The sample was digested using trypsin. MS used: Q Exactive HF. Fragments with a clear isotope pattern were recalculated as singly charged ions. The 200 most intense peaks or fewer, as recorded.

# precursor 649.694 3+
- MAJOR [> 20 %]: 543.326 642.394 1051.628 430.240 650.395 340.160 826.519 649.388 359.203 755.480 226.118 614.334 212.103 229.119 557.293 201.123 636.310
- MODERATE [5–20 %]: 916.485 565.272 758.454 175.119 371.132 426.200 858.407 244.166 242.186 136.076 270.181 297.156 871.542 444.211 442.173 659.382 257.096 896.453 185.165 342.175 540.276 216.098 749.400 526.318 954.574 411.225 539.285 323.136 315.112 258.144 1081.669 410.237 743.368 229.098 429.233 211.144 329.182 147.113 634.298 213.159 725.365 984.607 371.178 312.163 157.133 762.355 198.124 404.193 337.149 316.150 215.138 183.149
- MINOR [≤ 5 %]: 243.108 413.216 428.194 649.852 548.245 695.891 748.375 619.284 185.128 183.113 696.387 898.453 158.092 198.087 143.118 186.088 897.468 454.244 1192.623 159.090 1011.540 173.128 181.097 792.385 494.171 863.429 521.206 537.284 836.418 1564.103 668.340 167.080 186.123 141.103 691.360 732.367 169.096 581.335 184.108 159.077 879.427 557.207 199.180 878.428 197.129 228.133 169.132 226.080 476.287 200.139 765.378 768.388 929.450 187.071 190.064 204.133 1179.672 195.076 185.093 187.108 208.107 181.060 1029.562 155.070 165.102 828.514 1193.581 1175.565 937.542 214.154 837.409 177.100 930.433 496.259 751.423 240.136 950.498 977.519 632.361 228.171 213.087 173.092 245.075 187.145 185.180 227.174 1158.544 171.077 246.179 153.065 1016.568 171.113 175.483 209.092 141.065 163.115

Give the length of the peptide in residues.
Residue count: 18.

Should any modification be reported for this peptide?
No reportable modification.

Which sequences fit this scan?
IDLSQPNQPQALVLAPSR - 99%

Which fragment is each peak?
* 141.103 = int(AP-CO)
* 157.133 = int(AL-CO)
* 158.092 = y1-NH3
* 167.080 = int(PS-H2O)
* 169.096 = int(AP)
* 175.119 = y1
* 184.108 = int(PN-CO)
* 185.093 = int(PS)
* 185.128 = int(AL)
* 185.165 = int(LV-CO)
* 198.087 = int(SQ-H2O)
* 198.124 = int(QP-CO)
* 201.123 = a2
* 212.103 = int(PN)
* 213.159 = int(LV)
* 216.098 = int(SQ)
* 226.118 = int(QP)
* 229.119 = b2
* 243.108 = int(NQ)
* 297.156 = int(PQA)
* 316.150 = int(DLS)
* 329.182 = int(LSQ)
* 340.160 = int(QPN)
* 342.175 = y3-NH3
* 359.203 = y3
* 411.225 = b4-H2O
* 413.216 = y4-NH3
* 429.233 = b4
* 430.240 = y4
* 444.211 = int(DLSQ)
* 526.318 = y10++
* 539.285 = b5-H2O
* 543.326 = y5
* 557.293 = b5
* 565.272 = int(PNQPQ)
* 581.335 = y11-H2O++
* 636.310 = int(PNQPQA)
* 642.394 = y6
* 695.891 = y13++
* 696.387 = y13++ M+1
* 755.480 = y7
* 768.388 = b7
* 826.519 = y8
* 878.428 = b8-H2O
* 879.427 = b8-NH3
* 896.453 = b8
* 937.542 = y9-NH3
* 954.574 = y9
* 1051.628 = y10
* 1175.565 = b11-NH3
* 1179.672 = y11

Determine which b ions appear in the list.
b2, b4, b5, b7 and b8.

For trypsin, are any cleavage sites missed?
No missed sites.

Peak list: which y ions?
y1, y3, y4, y5, y6, y7, y8, y9, y10, y11 and y13.

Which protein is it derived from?
RNA helicase (VDGE_00146, A0A444S2L4), residues 189 to 206; number of other genes with the same peptide: 1.